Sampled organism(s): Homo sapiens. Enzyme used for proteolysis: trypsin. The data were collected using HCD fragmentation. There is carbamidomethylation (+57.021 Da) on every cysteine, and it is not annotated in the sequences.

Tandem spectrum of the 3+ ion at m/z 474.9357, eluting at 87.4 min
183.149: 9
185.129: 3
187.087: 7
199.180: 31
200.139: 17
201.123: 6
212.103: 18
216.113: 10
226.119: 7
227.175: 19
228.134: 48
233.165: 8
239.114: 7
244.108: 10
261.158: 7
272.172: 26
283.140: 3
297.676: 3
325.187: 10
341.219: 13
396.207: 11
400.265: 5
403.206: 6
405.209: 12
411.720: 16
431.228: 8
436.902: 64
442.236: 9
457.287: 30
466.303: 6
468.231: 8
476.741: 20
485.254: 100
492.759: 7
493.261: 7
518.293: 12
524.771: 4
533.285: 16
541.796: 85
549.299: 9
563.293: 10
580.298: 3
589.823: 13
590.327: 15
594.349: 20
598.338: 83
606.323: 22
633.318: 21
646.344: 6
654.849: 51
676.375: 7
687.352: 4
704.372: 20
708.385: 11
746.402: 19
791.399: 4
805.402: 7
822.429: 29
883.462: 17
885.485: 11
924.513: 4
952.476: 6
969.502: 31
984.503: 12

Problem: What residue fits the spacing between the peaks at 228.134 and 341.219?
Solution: For a gap of 113.085, the match is leucine or isoleucine (L/I), with residue mass 113.084.

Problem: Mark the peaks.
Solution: internal IL-CO at 199.180; a2 at 200.139; internal IL at 227.175; b2 at 228.134; internal IF-CO at 233.165; internal IF at 261.158; y2 at 272.172; y5 2+ at 297.676; b3 at 341.219; y3 at 400.265; y7-NH3 2+ at 403.206; y7 2+ at 411.720; y4 at 457.287; y8-NH3 2+ at 476.741; y8 2+ at 485.254; y9-NH3 2+ at 533.285; y9 2+ at 541.796; y10-NH3 2+ at 589.823; y10-NH3 2+ isotope at 590.327; y5 at 594.349; y10 2+ at 598.338; y6 at 708.385; y7-NH3 at 805.402; y7 at 822.429; y8-NH3 at 952.476; y8 at 969.502

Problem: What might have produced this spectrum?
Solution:
#1 [Carbamyl]-AILIFNNHGKPR	90%

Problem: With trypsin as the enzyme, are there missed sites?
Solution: Missed sites: 0.

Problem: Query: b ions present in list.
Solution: b2 and b3.

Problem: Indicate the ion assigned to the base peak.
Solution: Identity of m/z 485.254: y8 2+ - the last 8 residues (FNNHGKPR), charge 2+.

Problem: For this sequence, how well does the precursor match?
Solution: The error is -2.7 ppm, given a calculated m/z of 474.9370.